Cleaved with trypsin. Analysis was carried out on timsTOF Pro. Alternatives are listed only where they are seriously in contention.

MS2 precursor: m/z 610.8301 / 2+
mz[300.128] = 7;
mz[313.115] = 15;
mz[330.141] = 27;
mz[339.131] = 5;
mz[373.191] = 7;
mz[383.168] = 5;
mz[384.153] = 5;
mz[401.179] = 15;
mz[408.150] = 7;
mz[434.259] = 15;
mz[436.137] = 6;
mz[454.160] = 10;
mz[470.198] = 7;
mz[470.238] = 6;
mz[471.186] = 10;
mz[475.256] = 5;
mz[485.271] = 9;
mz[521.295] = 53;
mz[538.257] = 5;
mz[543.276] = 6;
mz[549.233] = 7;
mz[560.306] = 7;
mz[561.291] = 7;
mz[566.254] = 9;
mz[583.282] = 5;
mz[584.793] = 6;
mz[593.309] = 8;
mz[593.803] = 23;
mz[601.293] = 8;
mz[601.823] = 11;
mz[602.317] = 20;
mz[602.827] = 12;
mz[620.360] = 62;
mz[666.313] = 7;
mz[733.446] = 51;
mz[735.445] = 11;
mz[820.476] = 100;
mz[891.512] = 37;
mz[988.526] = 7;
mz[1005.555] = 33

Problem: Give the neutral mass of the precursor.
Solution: Evaluating 2 × (m/z − 1.00728) gives 1219.646 Da.

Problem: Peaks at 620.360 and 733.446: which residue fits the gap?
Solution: Here the gap is 113.086, a match for leucine or isoleucine (L/I) with its residue mass of 113.084.

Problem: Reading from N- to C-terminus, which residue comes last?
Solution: That is lysine (K).

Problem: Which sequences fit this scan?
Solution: TNNASLVSSSIK
Reliability: confident

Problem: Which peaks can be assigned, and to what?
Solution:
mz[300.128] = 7 internal NNA;
mz[313.115] = 15 b3-17;
mz[330.141] = 27 b3;
mz[339.131] = 5 unknown;
mz[373.191] = 7 unknown;
mz[383.168] = 5 b4-18;
mz[384.153] = 5 b4-17;
mz[401.179] = 15 b4;
mz[408.150] = 7 unknown;
mz[434.259] = 15 y4;
mz[436.137] = 6 unknown;
mz[454.160] = 10 unknown;
mz[470.198] = 7 b5-18;
mz[470.238] = 6 unknown;
mz[471.186] = 10 b5-17;
mz[475.256] = 5 unknown;
mz[485.271] = 9 unknown;
mz[521.295] = 53 y5;
mz[538.257] = 5 unknown;
mz[543.276] = 6 unknown;
mz[549.233] = 7 unknown;
mz[560.306] = 7 y11^2;
mz[561.291] = 7 unknown;
mz[566.254] = 9 unknown;
mz[583.282] = 5 b6-18;
mz[584.793] = 6 unknown;
mz[593.309] = 8 unknown;
mz[593.803] = 23 unknown;
mz[601.293] = 8 b6;
mz[601.823] = 11 prec-18^2;
mz[602.317] = 20 prec-17^2;
mz[602.827] = 12 unknown;
mz[620.360] = 62 y6;
mz[666.313] = 7 unknown;
mz[733.446] = 51 y7;
mz[735.445] = 11 unknown;
mz[820.476] = 100 y8;
mz[891.512] = 37 y9;
mz[988.526] = 7 y10-17;
mz[1005.555] = 33 y10

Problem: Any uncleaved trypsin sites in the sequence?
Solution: Zero missed sites.